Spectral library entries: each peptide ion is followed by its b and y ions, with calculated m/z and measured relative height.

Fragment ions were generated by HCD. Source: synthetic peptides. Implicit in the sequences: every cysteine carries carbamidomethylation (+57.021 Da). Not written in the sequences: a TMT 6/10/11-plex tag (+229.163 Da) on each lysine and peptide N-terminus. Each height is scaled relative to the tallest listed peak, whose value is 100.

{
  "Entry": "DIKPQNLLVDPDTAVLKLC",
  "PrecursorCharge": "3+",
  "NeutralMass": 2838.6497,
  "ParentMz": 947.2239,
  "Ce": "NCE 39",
  "peak_list": [[179.048, 3, "y1"], [292.133, 2, "y2"], [345.197, 24, "b1"], [408.273, 20, "b3++"], [456.800, 3, "b4++"], [458.281, 10, "b2"], [520.829, 18, "b5++"], [577.850, 100, "b6++"], [634.392, 60, "b7++"], [649.390, 18, "y3"], [690.934, 29, "b8++"], [740.469, 7, "b9++"], [762.474, 17, "y4"], [797.982, 22, "b10++"], [815.539, 13, "b3"], [861.543, 6, "y5"], [932.580, 5, "y6"], [1033.628, 5, "y7"], [1040.651, 2, "b5"], [1148.655, 2, "y8"], [1154.693, 4, "b6"], [1245.707, 11, "y9"], [1267.777, 2, "b7"], [1360.734, 2, "y10"], [1380.861, 1, "b8"], [1459.803, 1, "y11"], [1594.957, 1, "b10"]]
}

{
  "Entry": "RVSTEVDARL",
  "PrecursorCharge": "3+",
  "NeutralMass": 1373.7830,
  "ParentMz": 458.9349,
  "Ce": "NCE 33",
  "peak_list": [[132.102, 4, "y1"], [193.639, 2, "b1++"], [286.690, 1, "b3++"], [337.213, 1, "b4++"], [359.240, 43, "y3"], [401.735, 11, "b5++"], [451.269, 5, "b6++"], [474.267, 9, "y4"], [508.782, 100, "b7++"], [544.301, 5, "b8++"], [573.336, 7, "y5"], [702.378, 3, "y6"], [802.462, 1, "b5"], [803.426, 1, "y7"]]
}

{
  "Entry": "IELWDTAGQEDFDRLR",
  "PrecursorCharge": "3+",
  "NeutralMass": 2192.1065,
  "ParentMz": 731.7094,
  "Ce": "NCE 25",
  "peak_list": [[175.119, 17, "y1"], [222.656, 87, "y3++"], [288.203, 5, "y2"], [343.254, 9, "b1"], [353.703, 59, "y5++"], [411.217, 14, "y6++"], [444.304, 5, "y3"], [472.297, 10, "b2"], [568.278, 4, "y9++"], [585.381, 12, "b3"], [603.797, 3, "y10++"], [654.321, 100, "y11++"], [706.399, 6, "y5"], [771.460, 7, "b4"], [804.874, 3, "y13++"], [861.416, 10, "y14++"], [886.487, 60, "b5"], [925.937, 12, "y15++"], [953.463, 7, "b14++"], [987.535, 8, "b6"], [1010.005, 14, "b15++"], [1058.572, 7, "b7"], [1372.695, 4, "b10"], [1487.722, 14, "b11"], [1749.817, 14, "b13"]]
}

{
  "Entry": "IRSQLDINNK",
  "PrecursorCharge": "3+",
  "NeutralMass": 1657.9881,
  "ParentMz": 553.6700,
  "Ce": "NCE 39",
  "peak_list": [[250.181, 5, "b2++"], [293.697, 4, "b3++"], [302.684, 1, "y3++"], [343.254, 2, "b1"], [357.727, 7, "b4++"], [376.276, 14, "y1"], [414.269, 3, "b5++"], [471.782, 100, "b6++"], [490.319, 14, "y2"], [528.324, 4, "b7++"], [585.346, 7, "b8++"], [586.387, 3, "b3"], [604.362, 17, "y3"], [642.367, 2, "b9++"], [714.446, 1, "b4"], [717.446, 12, "y4"], [832.473, 3, "y5"], [942.557, 6, "b6"]]
}

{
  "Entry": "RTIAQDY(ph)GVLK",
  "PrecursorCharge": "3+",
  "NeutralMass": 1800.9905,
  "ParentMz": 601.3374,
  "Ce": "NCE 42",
  "peak_list": [[193.639, 6, "b1++"], [244.163, 18, "b2++"], [245.184, 1, "y2++"], [300.705, 6, "b3++"], [336.224, 8, "b4++"], [376.276, 80, "y1"], [400.253, 22, "b5++"], [457.766, 100, "b6++"], [487.319, 4, "b2"], [489.360, 87, "y2"], [579.281, 13, "b7++"], [588.428, 11, "y3"], [600.403, 8, "b3"], [607.792, 20, "b8++"], [645.450, 31, "y4"], [657.326, 6, "b9++"], [658.347, 1, "y9++"], [671.440, 10, "b4"], [713.868, 2, "b10++"], [799.499, 5, "b5"], [888.479, 10, "y5"], [914.526, 11, "b6"], [1003.506, 4, "y6"], [1214.577, 3, "b8"]]
}

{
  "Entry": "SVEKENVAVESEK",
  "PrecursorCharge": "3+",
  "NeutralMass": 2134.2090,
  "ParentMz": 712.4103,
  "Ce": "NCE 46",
  "peak_list": [[317.202, 52, "b1"], [376.276, 57, "y1"], [416.271, 28, "b2"], [451.789, 10, "b4++"], [505.318, 16, "y2"], [516.310, 34, "b5++"], [545.313, 42, "b3"], [573.332, 100, "b6++"], [592.350, 47, "y3"], [622.866, 35, "b7++"], [658.385, 32, "b8++"], [707.919, 5, "b9++"], [721.393, 32, "y4"], [772.440, 5, "b10++"], [820.461, 22, "y5"], [891.498, 25, "y6"], [902.571, 4, "b4"], [1031.614, 6, "b5"], [1104.610, 4, "y8"], [1145.657, 15, "b6"], [1233.652, 3, "y9"], [1244.725, 5, "b7"], [1315.762, 3, "b8"]]
}

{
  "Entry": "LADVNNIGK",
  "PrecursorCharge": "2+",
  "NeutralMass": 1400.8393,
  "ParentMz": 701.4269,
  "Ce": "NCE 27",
  "peak_list": [[343.254, 78, "b1"], [376.276, 85, "y1"], [414.291, 38, "b2"], [433.297, 75, "y2"], [546.381, 28, "y3"], [628.387, 42, "b4"], [660.424, 25, "y4"], [742.430, 23, "b5"], [774.467, 48, "y5"], [856.473, 20, "b6"], [873.536, 100, "y6"], [969.557, 26, "b7"], [988.562, 23, "y7"], [1059.600, 35, "y8"]]
}

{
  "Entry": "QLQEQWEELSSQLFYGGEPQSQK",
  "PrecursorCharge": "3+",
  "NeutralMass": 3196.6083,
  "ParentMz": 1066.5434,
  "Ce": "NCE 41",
  "peak_list": [[120.081, 7, "immonium F"], [358.229, 16, "b1"], [376.276, 26, "y1"], [408.742, 6, "y5++"], [471.313, 20, "b2"], [504.334, 12, "y2"], [591.366, 33, "y3"], [599.371, 31, "b3"], [719.425, 9, "y4"], [728.414, 39, "b4"], [816.478, 82, "y5"], [856.473, 100, "b5"], [945.520, 3, "y6"], [1002.542, 10, "y7"], [1042.552, 38, "b6"], [1059.563, 28, "y8"], [1171.594, 30, "b7"], [1222.627, 14, "y9"], [1300.637, 37, "b8"], [1369.695, 6, "y10"], [1413.721, 11, "b9"], [1482.779, 4, "y11"], [1500.753, 3, "b10"]]
}

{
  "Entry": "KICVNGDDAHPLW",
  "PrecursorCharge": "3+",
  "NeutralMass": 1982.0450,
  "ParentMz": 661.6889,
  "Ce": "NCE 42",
  "peak_list": [[205.097, 13, "y1"], [294.218, 6, "b1++"], [318.181, 13, "y2"], [350.760, 6, "b2++"], [415.234, 5, "y3"], [430.775, 15, "b3++"], [480.309, 7, "b4++"], [537.331, 12, "b5++"], [565.841, 4, "b6++"], [587.428, 9, "b1"], [623.355, 23, "b7++"], [680.868, 100, "b8++"], [700.512, 3, "b2"], [716.387, 15, "b9++"], [860.543, 3, "b3"], [959.611, 2, "b4"], [1073.654, 1, "b5"], [1245.703, 1, "b7"], [1360.729, 7, "b8"], [1431.767, 1, "b9"]]
}

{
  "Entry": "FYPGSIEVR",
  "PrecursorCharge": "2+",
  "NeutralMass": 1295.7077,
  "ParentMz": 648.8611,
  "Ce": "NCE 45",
  "peak_list": [[175.119, 100, "y1"], [274.187, 87, "y2"], [377.239, 82, "b1"], [403.230, 5, "y3"], [516.314, 4, "y4"], [540.302, 56, "b2"], [660.367, 7, "y6"], [694.376, 18, "b4"], [757.420, 30, "y7"], [781.408, 30, "b5"], [894.492, 5, "b6"], [920.484, 7, "y8"]]
}